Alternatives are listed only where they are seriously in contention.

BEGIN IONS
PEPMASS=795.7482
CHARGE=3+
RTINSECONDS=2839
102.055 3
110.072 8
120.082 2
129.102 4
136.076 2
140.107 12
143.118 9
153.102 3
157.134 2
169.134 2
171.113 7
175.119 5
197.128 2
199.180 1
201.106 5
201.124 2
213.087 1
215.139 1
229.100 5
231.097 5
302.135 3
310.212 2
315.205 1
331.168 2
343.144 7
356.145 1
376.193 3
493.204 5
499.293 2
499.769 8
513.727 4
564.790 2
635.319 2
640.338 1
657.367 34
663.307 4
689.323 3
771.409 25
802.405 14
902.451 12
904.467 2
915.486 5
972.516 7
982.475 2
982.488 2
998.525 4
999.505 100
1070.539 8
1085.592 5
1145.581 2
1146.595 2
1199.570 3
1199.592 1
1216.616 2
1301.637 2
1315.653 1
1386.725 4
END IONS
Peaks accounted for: y1 (175.119), y3 (376.193), y5 (657.367), y6 (771.409), y7 (902.451), y8 (999.505), y9 (1070.539), y10 (1199.592), b2 (171.113), b6 (663.307), b9 (972.516), b10 (1085.592), b13 (1386.725), y5-NH3 (640.338), y8-NH3 (982.475), b2-H2O (153.102), a2 (143.118), internal-PV-CO (169.134), internal-PV (197.128), internal-PM-CO (201.106), internal-TE-H2O (213.087), internal-LT (215.139), internal-PM (229.100), internal-TE (231.097), internal-TEA (302.135), internal-PVL (310.212), internal-PMN (343.144), internal-PEE (356.145), internal-PEEH (493.204), internal-PEEHPV (689.323), imm. E (102.055), imm. H (110.072)
Best candidate: VAPEEHPVLLTEAPMNPK(+56.03)SNR [high]
Molecular formula: C104H169N29O33S | Theoretical neutral mass: 2384.2158 Da | Share of listed intensity explained: 77% | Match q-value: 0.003 | From protein: Actin (ACT1, P60010) | Location: 96-116

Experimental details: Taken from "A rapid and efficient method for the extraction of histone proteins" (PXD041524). This sample is of Saccharomyces cerevisiae origin. Proteins were digested with trypsin. Data acquired on Q Exactive HF.